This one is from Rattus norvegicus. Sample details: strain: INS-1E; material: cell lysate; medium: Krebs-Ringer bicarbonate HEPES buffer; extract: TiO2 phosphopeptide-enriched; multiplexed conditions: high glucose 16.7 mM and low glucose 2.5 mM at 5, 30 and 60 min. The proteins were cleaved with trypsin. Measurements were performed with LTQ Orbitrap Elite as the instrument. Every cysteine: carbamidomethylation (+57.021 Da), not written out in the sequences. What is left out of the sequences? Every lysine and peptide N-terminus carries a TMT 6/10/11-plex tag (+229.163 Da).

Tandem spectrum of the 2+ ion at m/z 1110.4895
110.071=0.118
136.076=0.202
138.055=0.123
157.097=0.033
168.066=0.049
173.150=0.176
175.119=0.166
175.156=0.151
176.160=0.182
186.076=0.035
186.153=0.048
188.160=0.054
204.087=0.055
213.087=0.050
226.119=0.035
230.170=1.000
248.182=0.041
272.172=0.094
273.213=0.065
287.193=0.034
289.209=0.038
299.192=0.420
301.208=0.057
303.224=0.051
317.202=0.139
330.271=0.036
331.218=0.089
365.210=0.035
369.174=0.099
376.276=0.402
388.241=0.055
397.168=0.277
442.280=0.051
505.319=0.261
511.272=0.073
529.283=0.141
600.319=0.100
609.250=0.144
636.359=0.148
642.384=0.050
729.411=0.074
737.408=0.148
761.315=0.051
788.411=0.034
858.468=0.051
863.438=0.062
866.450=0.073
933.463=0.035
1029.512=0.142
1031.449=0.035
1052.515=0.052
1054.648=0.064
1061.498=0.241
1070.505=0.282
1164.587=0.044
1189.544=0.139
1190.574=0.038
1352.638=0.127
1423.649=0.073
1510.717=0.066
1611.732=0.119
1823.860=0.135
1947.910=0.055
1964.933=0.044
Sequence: S(ph)PDTSAYCYETMEK, almost certain
Modifications: phosphorylation on S1
Formula: C86[13C]8H145N18[15N]2O35PS2
Theoretical neutral mass: 2218.9569 Da
Error: +3.4 ppm
Intensity explained: 47%
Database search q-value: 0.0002
Species: Rattus norvegicus
Observed mass: 2218.964 Da
Residues the ladder does not order: P2-D3, T4-S5, A6-Y7
Annotation: 376.276: y1 | 505.319: y2 | 636.359: y3 | 737.408: y4 | 866.450: y5 | 1029.512: y6 | 1189.544: y7 | 1423.649: y9 | 1611.732: y11 | 397.168: b1 | 609.250: b3 | 511.272: b3-H3PO4 | 369.174: a1 | 1061.498: prec-H3PO4²⁺ | 136.076: imm Y | 230.170: cleaved tag